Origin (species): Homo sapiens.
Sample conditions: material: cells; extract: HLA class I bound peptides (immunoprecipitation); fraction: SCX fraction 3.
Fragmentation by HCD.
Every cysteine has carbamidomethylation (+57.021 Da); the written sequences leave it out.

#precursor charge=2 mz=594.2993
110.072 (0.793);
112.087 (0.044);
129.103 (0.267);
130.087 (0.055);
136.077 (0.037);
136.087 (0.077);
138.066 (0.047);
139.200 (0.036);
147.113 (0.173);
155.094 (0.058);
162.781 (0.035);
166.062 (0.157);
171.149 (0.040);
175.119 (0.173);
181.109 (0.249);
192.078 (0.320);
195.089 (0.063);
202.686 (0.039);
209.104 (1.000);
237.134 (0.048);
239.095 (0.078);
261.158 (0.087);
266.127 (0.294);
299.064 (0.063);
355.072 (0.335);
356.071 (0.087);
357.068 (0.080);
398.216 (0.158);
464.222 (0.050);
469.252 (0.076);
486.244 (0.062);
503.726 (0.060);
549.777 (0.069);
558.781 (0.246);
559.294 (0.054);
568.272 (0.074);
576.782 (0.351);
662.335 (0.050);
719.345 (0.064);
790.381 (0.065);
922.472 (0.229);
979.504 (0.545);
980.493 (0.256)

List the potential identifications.
1) AHGPEVQAHNK (prob. 0.99)

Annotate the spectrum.
y_1+ +K (147.113) | y_2+ +N (261.158) | y_3+ +H (398.216) | y_4+ +A (469.252) | y_8+ (922.472) | y_9+ +G (979.504) | y_10++ +H (558.781) | b_2+ +AH (209.104) | b_3+ +G (266.127) | b_7+ (719.345) | b_8+ +A (790.381) | b_9++ +H (464.222) | y_1-H2O+ (129.103) | y_1-NH3+ (130.087) | y_10-H2O++ (549.777) | a_2+ (181.109) | HG internal (195.089) | imm(H) (110.072)

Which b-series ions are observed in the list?
b2, b3, b7, b8 and b9.

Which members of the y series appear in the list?
y1, y2, y3, y4, y8, y9 and y10.

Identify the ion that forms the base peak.
What appears at m/z 209.104 is b_2+, namely the first 2 residues (AH), charge 1+.

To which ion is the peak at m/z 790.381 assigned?
The annotation at m/z 790.381 is b_8+, which stands for the first 8 residues (AHGPEVQA), charge 1+.